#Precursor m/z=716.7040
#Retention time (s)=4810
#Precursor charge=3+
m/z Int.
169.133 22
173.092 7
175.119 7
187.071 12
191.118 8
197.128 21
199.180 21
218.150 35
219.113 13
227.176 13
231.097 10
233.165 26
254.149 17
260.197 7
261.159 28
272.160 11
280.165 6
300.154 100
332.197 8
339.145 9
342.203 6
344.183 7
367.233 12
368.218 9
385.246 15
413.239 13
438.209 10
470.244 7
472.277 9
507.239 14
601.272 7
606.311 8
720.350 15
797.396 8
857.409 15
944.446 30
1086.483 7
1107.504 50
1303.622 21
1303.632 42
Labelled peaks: y2 218.150, y5 507.239, y6 606.311, y7 720.350, y8 857.409, y9 944.446, y10 1107.504, y12 1303.632, b2 187.071, b3 300.154, b4 413.239, a3 272.160, a4 385.246, internal PV-CO 169.133, internal AT 173.092, internal FA-CO 191.118, internal PV 197.128, internal LI-CO 199.180, internal FA 219.113, internal LI 227.176, internal IF-CO 233.165, internal IF 261.159, internal IFA 332.197, internal DLI 342.203, internal SHNV 438.209
Call: ADLIIFATPVYSHNVSSDAK, near certain, 99%
Modified residues: none; Calculated monoisotopic mass: 2147.0899 Da; Error: +0.1 ppm; Explained intensity: 79%; Backbone bonds with an ion: 11 of 19; Organism: Priestia megaterium

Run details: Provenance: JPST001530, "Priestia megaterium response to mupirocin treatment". Source species: Priestia megaterium NBRC 15308 = ATCC 14581. Recorded for this sample: strain: NBRC 15308 (ATCC 14581). Protease for the digest: trypsin. The experiment used Q Exactive as its mass spectrometer.